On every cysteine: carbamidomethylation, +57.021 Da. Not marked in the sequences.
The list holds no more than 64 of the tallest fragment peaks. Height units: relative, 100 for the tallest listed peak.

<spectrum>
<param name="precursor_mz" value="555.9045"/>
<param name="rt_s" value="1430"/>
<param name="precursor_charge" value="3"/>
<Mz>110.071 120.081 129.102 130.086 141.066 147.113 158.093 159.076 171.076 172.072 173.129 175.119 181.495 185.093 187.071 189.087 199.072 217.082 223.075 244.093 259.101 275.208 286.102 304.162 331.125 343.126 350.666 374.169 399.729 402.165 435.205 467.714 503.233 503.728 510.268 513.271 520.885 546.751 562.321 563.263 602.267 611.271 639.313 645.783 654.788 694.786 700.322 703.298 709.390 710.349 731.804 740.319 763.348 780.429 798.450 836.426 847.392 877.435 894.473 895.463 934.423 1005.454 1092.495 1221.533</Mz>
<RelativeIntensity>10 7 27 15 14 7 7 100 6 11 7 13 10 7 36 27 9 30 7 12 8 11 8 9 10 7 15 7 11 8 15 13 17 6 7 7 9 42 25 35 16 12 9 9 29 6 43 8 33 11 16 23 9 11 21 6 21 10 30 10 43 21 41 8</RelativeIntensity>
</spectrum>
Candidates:
1) DAGNSESASFHQMER - 99%
Precursor error: +4.1 ppm
Backbone bonds with an ion: 13 of 14
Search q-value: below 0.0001
Organism: Toxoplasma gondii
Measured neutral mass: 1664.692 Da
Order taken from the database: D1-A2
Assignments:
159.076 → a2
934.423 → y7
700.322 → y5
546.751 → y9^2+
1092.495 → y9
187.071 → b2
563.263 → y4
654.788 → y11^2+
740.319 → y13^2+
1005.454 → y8
847.392 → y6
503.233 → y8^2+
731.804 → y13-17^2+
602.267 → y10-18^2+
350.666 → y5^2+
435.205 → y3
175.119 → y1
467.714 → y7^2+
611.271 → y10^2+
244.093 → b3
172.072 → int GN
110.071 → imm H
304.162 → y2
645.783 → y11-18^2+
703.298 → y12-17^2+
1221.533 → y10
120.081 → imm F
158.093 → y1-17
Further peaks fit a co-eluting peptide: SENAFSTGAVK, charge 2, m/z 555.78; its peaks: y1 147.113, b2 217.082, b3 331.125, b4 402.165, y6 562.321, y7 709.390, y8 780.429, y9 894.473

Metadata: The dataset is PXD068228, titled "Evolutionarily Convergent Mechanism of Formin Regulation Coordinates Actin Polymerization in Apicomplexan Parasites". The sample was taken from Toxoplasma gondii ME49. Sample conditions: strain: ME49; extract: in-gel tryptic digest. Enzyme used for proteolysis: trypsin. For these measurements the instrument was Orbitrap Eclipse.